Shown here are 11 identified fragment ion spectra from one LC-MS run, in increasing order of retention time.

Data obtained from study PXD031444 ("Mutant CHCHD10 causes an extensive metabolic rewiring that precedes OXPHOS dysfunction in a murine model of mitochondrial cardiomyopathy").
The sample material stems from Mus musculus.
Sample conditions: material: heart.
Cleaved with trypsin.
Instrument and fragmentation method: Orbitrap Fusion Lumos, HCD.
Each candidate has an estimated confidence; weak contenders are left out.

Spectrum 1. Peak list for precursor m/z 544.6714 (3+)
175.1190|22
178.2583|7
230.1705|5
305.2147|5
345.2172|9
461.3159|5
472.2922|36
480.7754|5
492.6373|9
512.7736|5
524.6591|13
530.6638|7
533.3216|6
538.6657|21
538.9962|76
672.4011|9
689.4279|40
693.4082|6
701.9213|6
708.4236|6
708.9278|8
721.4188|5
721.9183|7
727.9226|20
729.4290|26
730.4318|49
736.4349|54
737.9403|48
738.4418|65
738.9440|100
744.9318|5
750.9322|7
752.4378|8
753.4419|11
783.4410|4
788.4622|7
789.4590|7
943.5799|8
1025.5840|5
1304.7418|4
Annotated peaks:
175.1190	y1
305.2147	whole tag
345.2172	b3^2
461.3159	b1
472.2922	y5^2
538.6657	p-H2O^3
538.9962	p-NH3^3
672.4011	b3-NH3
689.4279	b3
943.5799	y5
1025.5840	b6
Best match: (tmtpro)-RIDAQHK(tmtpro)R
Estimated probability: 95%
Chemical formula: C58[13C]14H124N20[15N]4O18; Share of listed intensity explained: 32%

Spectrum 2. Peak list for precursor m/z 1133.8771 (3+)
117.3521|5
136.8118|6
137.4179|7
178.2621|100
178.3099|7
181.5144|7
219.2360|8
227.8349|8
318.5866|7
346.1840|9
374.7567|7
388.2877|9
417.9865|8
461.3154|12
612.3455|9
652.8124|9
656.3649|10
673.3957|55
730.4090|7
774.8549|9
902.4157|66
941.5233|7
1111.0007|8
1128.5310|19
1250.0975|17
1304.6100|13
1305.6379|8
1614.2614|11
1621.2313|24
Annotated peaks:
346.1840	y3
461.3154	b1
652.8124	b9^2
656.3649	b3-NH3
673.3957	b3
730.4090	b4
902.4157	y8
1304.6100	b9
Best match: (tmtpro)-RPDGEGC(cam)IDENEC(cam)QTK(tmtpro)PGIC(cam)ENGR
Estimated probability: 90%
Chemical formula: C124[13C]14H225N39[15N]4O50S3; Share of listed intensity explained: 38%

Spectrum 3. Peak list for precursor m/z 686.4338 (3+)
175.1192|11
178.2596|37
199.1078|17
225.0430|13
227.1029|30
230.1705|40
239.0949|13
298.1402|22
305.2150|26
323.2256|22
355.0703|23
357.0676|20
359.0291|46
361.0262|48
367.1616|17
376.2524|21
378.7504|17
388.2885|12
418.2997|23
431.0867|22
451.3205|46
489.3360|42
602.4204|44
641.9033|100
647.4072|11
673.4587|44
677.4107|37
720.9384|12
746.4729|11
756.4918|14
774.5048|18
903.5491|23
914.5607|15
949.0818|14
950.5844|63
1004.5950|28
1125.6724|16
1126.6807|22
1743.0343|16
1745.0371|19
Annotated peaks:
305.2150	whole tag
418.2997	b1
451.3205	y1
647.4072	b3
746.4729	b4
Best match: (tmtpro)-LQTVAEK(tmtpro)EVK(tmtpro)
Estimated probability: 90%
Chemical formula: C74[13C]21H164N16[15N]6O26; Share of listed intensity explained: 11%

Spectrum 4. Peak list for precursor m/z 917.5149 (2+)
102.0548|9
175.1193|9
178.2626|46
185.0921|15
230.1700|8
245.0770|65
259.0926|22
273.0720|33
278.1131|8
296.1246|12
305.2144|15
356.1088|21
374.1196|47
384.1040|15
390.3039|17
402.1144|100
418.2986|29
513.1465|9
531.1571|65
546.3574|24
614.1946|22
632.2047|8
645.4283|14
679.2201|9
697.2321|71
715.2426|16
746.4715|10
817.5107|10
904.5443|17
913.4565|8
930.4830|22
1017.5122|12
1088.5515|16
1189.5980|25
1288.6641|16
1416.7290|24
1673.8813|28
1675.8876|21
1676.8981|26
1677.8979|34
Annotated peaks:
175.1193	y1
305.2144	whole tag
390.3039	a1
418.2986	b1
546.3574	b2
645.4283	b3
746.4715	b4
817.5107	b5
904.5443	b6
913.4565	y8-NH3
930.4830	y8
1017.5122	y9
1088.5515	y10
1189.5980	y11
1288.6641	y12
1416.7290	y13
Best match: (tmtpro)-LQVTASPQSLC(cam)GLR
Estimated probability: 99%
Chemical formula: C72[13C]7H137N21[15N]2O24S; Share of listed intensity explained: 27%

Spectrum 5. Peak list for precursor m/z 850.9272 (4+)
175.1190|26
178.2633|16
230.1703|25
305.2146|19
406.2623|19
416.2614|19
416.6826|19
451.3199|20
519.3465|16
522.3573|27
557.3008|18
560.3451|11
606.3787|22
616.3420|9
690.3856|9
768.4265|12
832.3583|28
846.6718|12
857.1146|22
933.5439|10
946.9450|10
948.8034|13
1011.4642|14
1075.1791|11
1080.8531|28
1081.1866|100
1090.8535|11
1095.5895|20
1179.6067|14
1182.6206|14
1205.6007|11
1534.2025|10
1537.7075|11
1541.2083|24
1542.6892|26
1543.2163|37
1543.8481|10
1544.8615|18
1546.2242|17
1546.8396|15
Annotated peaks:
175.1190	y1
305.2146	whole tag
416.2614	y3
416.6826	b4^2
557.3008	b2
560.3451	y7^2
616.3420	y5
690.3856	y9^2
832.3583	b4
846.6718	p-NH3^4
857.1146	y18^3
946.9450	b12^2
948.8034	y20^3
1011.4642	b13^2
Best match: (tmtpro)-HDC(cam)DLLREQYEEEMEAK(tmtpro)AELQR
Estimated probability: 90%
Chemical formula: C131[13C]14H232N36[15N]4O49S2; Share of listed intensity explained: 30%

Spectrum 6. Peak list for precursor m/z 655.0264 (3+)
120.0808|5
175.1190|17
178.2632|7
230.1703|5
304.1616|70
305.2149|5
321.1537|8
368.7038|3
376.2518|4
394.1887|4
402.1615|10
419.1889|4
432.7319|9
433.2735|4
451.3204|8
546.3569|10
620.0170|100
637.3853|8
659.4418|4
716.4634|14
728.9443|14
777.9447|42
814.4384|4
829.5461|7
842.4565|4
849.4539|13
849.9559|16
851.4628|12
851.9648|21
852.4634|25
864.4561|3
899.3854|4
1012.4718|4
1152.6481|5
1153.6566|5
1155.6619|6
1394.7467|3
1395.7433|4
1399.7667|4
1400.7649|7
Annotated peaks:
120.0808	Imm-F
305.2149	whole tag
451.3204	y1
637.3853	y3
864.4561	b5
Best match: (tmtpro)-VGM(ox)QQMFALGEK(tmtpro)
Estimated probability: 90%
Chemical formula: C74[13C]14H145N17[15N]4O24S2; Share of listed intensity explained: 6%

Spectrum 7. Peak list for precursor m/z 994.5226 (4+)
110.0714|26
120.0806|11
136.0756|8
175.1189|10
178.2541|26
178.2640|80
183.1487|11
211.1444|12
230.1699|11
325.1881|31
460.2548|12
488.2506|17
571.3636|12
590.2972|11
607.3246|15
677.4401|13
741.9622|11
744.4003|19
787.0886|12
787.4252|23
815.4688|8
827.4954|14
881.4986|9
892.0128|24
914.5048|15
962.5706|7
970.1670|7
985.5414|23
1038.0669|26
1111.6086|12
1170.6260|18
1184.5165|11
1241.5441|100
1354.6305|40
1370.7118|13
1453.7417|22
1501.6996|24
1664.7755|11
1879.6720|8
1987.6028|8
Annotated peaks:
110.0714	Imm-H
120.0806	Imm-F
136.0756	Imm-Y
175.1189	y1
325.1881	int. GIGP
571.3636	b5^2
677.4401	b7^2
741.9622	b8^2
744.4003	y8
787.0886	b15^3
787.4252	b15^3 M+1
827.4954	b10^2
892.0128	b11^2
914.5048	y10
985.5414	y11
1038.0669	b13^2
1111.6086	b14^2
1170.6260	y13
1370.7118	y15
1453.7417	y16-CH4SO
Best match: (tmtpro)-FK(tmtpro)VTGLVEGNEYEFHVM(ox)AENAAGIGPASGISR
Estimated probability: 90%
Chemical formula: C164[13C]14H278N42[15N]4O54S; Share of listed intensity explained: 44%

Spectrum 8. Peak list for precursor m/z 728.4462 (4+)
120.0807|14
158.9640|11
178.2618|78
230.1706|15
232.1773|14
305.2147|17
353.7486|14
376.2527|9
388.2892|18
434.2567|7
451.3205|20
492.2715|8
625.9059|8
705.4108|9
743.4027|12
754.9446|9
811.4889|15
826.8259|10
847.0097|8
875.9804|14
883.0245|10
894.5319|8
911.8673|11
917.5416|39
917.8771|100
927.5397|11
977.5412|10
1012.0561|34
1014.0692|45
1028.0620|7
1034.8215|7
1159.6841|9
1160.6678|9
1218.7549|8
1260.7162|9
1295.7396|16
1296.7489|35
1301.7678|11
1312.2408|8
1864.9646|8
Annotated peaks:
305.2147	whole tag
353.7486	y3^2
434.2567	b1
451.3205	y1
625.9059	b6^2
705.4108	b4
754.9446	b8^2
811.4889	b9^2
847.0097	b10^2
1218.7549	y8
Best match: (tmtpro)-EATVLK(tmtpro)EELAAALQEVRK(tmtpro)
Estimated probability: 90%
Chemical formula: C111[13C]21H227N27[15N]6O38; Share of listed intensity explained: 16%

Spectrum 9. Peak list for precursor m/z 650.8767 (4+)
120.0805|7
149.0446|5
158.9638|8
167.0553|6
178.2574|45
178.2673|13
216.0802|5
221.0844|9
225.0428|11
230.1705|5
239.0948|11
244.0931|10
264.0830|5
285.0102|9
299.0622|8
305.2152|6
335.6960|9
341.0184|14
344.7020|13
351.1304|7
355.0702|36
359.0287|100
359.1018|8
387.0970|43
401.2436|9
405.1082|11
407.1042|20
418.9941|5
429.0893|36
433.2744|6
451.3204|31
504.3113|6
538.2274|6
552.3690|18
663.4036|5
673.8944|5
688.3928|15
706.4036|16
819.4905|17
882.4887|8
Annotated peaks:
120.0805	Imm-F
305.2152	whole tag
433.2744	b1
451.3204	y1
504.3113	b2
552.3690	y2
663.4036	y3-NH3
688.3928	b4-H2O
706.4036	b4
819.4905	b5
882.4887	y5
Best match: (tmtpro)-QATTIIADNIIFLSDQTK(tmtpro)
Estimated probability: 90%
Chemical formula: C104[13C]14H196N24[15N]4O36; Share of listed intensity explained: 22%

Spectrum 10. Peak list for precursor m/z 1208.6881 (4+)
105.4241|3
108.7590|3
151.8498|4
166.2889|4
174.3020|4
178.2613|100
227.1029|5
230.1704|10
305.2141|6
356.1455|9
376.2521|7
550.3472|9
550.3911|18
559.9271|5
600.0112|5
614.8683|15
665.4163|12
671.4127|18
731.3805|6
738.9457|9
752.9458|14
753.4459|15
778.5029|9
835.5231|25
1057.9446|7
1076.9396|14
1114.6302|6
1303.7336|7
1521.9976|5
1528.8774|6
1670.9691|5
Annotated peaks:
305.2141	whole tag
356.1455	int. PEE
376.2521	b1
550.3472	b5^2
550.3911	y2
614.8683	b6^2
665.4163	y3
671.4127	b7^2
752.9458	b8^2
753.4459	b8^2 M+1
778.5029	y4
835.5231	y5
1303.7336	y9
1670.9691	b24^2
Best match: (tmtpro)-AGPHK(tmtpro)EIYPYVIQELRPTLNELGISTPEELGLDK(tmtpro)V
Estimated probability: 90%
Chemical formula: C202[13C]21H359N47[15N]6O64; Share of listed intensity explained: 46%

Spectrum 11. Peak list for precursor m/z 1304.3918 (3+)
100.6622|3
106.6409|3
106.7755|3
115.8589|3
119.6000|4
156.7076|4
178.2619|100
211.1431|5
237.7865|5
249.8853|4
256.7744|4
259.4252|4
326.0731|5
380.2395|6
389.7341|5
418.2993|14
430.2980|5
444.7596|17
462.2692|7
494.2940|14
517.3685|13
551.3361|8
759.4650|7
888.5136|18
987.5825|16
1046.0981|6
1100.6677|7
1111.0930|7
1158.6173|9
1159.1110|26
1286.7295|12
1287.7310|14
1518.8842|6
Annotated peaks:
418.2993	b1
462.2692	y4
517.3685	b2
759.4650	b4
888.5136	b5
987.5825	b6
1100.6677	b7
1158.6173	y17^2
1286.7295	b9
1287.7310	b9 M+1
Best match: (tmtpro)-LVNQEVLADPLVPPQLTIK(tmtpro)DFYMTDSISR
Estimated probability: 90%
Chemical formula: C165[13C]14H290N38[15N]4O52S; Share of listed intensity explained: 32%